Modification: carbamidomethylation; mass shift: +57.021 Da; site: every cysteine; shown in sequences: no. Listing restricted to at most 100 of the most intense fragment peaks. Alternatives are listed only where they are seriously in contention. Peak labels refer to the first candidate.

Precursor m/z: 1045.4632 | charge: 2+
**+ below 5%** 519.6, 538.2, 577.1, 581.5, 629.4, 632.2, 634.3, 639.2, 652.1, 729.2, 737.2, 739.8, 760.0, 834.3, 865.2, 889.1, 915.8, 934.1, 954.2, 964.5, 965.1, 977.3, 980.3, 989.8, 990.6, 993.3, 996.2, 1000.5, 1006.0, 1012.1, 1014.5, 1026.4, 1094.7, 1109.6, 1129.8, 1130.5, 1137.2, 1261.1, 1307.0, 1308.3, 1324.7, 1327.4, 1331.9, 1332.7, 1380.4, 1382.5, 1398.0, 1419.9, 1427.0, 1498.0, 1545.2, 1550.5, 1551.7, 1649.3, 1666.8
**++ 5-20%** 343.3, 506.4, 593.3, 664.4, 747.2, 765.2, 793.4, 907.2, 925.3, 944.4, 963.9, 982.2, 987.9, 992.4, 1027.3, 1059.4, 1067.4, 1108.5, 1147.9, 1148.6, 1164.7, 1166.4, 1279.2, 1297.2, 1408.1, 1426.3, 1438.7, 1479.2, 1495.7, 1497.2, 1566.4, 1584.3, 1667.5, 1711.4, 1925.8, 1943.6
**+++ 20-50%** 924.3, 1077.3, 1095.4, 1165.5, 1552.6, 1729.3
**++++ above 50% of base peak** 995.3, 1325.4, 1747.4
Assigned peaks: 343.3 is y3 +PVK | 506.4 is y4 +Y | 593.3 is y5 +S | 664.4 is y6 +A | 793.4 is y7 +E | 924.3 is y8 +M | 995.3 is y9 +A | 1108.5 is y10 +I | 1165.5 is y11 +G | 1325.4 is y12 +C | 1438.7 is y13 +L | 1495.7 is y14 +G | 1552.6 is y15 +G | 1667.5 is y16 +D | 834.3 is y16++ | 915.8 is y17++ +Y | 944.4 is y18++ +G | 987.9 is y19++ +S | 538.2 is b5 | 652.1 is b7 +GG | 765.2 is b8 +L | 982.2 is b10 +CG | 1095.4 is b11 +I | 1297.2 is b13 +AM | 1426.3 is b14 +E | 1497.2 is b15 +A | 1584.3 is b16 +S | 1747.4 is b17 +Y | 1943.6 is b19 +PV | 977.3 is y9-H2O | 577.1 is b6-H2O | 634.3 is b7-H2O | 747.2 is b8-H2O | 1077.3 is b11-H2O | 1279.2 is b13-H2O | 1566.4 is b16-H2O | 1925.8 is b19-H2O | 737.2 is a8 | 1067.4 is a11 | 907.2 is b9-H2O or y8-NH3 | 1148.6 is y11-NH3 or b12-H2O | 996.2 is y9 isotope | 1109.6 is y10 isotope | 1498.0 is b15 isotope
Match: DSGYDGGLCGIAMEASYPVK - almost certain
Elemental formula: C89H136N22O32S2 | Mass error: -0.7 ppm | Cleavages seen: 18 of 19 | Organism: Oryza sativa

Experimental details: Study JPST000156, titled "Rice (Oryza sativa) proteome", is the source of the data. Taxon: Oryza sativa. Sample details: material: undifferentiated cultured cells; extract: tryptic digest; fraction: SCX fraction 1. Protein digestion was performed with trypsin. Spectrometer: LTQ Orbitrap. Fragment masses are of low resolution, good to about 0.5 m/z.